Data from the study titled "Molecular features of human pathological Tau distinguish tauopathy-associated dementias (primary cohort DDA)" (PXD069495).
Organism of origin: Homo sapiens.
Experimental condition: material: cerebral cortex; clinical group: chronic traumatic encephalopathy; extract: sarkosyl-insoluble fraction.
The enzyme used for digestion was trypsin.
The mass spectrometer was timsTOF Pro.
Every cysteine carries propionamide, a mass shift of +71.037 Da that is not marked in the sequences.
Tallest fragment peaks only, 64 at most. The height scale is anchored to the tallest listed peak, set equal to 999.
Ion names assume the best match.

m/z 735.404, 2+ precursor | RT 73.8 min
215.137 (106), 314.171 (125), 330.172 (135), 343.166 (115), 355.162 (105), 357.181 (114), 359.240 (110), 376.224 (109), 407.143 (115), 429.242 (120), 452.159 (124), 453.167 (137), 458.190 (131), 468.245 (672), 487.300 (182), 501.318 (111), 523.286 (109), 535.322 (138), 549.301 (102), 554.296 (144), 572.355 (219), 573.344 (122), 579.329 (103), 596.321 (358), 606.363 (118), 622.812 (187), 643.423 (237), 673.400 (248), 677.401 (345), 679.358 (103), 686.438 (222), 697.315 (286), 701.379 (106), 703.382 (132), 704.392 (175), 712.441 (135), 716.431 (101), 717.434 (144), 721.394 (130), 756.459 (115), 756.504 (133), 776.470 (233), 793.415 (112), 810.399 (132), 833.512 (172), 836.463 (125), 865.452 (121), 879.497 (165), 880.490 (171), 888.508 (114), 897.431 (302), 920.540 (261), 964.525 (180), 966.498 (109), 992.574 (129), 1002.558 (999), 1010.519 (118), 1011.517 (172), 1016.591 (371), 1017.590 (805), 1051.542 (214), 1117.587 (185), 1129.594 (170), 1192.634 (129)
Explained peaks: y4 at 535.322 | y5 +A at 606.363 | y6 +A at 677.401 | y7 +V at 776.470 | y9 +PE at 1002.558 | y10 +D at 1117.587 | b4 at 468.245 | b7 +PEV at 793.415
Top candidate: [Gln->pyro-Glu]-QKIDPEVAAFLQK (prob. 99%)
Molecular formula: C68H108N16O20; Calculated monoisotopic mass: 1468.7926 Da; Intensity explained: 23%; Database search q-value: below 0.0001; From protein: Phosphomannomutase 1 (PMM1, Q92871); Residues: 29-41; Organism: Homo sapiens; Precursor neutral mass: 1468.793 Da; Residues the ladder does not order: Q1-I3, P5-E6, F10-K13
Likely co-fragmented peptide: YNCPSFLAAALAR, charge 2, m/z 734.38; its peaks: y3 at 359.240 | b3 at 452.159 | y5 at 501.318 | y6 at 572.355 | y10 at 1016.591